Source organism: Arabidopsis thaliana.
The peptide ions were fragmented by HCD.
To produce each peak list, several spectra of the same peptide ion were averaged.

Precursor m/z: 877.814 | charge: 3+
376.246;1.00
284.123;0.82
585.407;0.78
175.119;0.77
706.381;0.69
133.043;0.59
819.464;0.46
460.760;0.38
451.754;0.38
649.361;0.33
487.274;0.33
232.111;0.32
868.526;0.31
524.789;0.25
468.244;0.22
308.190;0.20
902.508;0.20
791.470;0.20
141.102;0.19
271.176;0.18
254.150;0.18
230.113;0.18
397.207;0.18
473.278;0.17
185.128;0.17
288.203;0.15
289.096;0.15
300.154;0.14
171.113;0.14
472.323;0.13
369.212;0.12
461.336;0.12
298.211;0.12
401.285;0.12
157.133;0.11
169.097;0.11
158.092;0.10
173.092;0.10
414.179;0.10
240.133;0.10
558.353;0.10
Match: [iTRAQ8plex]-ALC[Carbamidomethyl]GLTAGAIGAC[Carbamidomethyl]VGSPADLALIR
Match probability: 90%
Modified residues: an iTRAQ 8-plex tag on the N-terminus, carbamidomethylation on C3 and carbamidomethylation on C13
Chemical formula: C106[13C]7H195N32[15N]O34S2
Intensity explained: 77%
Backbone bonds with an ion: 10 of 23
Protein match: Mitochondrial dicarboxylate/tricarboxylate transporter DTC (DTC, Q9C5M0)
Residues: 109-132
Fragment ions: 133.043 = immonium C(cam), 141.102 = int PA-CO, 157.133 = int AI-CO, 158.092 = y1-NH3, 169.097 = int PA, 171.113 = int GL, 173.092 = int TA, 175.119 = y1, 185.128 = int AI, 230.113 = int TAG, 271.176 = y2-NH3, 284.123 = int PAD, 288.203 = y2, 289.096 = int GAC[Carbamidomethyl], 298.211 = int LAL, 300.154 = int ADL, 376.246 = b1, 397.207 = int PADL, 401.285 = y3, 461.336 = a2, 468.244 = int PADLA, 472.323 = y4, 585.407 = y5, 649.361 = b3, 706.381 = b4, 791.470 = a5, 819.464 = b5, 868.526 = y8, 902.508 = b6-H2O